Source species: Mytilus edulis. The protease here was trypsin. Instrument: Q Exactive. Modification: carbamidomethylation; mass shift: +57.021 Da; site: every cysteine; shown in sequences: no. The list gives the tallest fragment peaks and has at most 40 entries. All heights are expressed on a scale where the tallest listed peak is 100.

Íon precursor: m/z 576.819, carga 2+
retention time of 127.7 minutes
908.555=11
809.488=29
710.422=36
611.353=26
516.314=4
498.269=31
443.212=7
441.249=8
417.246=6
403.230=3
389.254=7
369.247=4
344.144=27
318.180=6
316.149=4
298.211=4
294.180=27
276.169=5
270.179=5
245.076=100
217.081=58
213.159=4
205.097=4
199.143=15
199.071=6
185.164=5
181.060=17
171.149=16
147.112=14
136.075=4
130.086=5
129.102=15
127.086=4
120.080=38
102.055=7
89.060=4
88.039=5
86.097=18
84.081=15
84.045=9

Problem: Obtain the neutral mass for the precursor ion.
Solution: 1151.623 Da; that is (m/z − 1.00728) times 2.

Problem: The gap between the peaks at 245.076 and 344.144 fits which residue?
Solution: A gap of 99.068 fits valine (V), residue mass 99.068.

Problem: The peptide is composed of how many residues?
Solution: Peptide length = 10 residues.

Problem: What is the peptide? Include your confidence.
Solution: DEVVVIGFFK, 0.99

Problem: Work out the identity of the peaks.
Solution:
imm. E-H2O 84.045
imm. K-NH3 84.081
imm. L/I 86.097
a1+ 88.039
imm. E 102.055
imm. F 120.080
y1-H2O+ 129.102
y1-NH3+ 130.086
y1+ 147.112
int VV-CO 171.149
int VI-CO 185.164
int VV 199.143
int GF 205.097
int VI 213.159
a2+ 217.081
b2+ 245.076
int VIG 270.179
y2-H2O+ 276.169
y2+ 294.180
int VVV 298.211
a3+ 316.149
int IGF 318.180
b3+ 344.144
int VVIG 369.247
int VIGF 417.246
y3+ 441.249
b4+ 443.212
y4+ 498.269
y5+ 611.353
y6+ 710.422
y7+ 809.488
y8+ 908.555

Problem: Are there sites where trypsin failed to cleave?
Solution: No missed cleavages.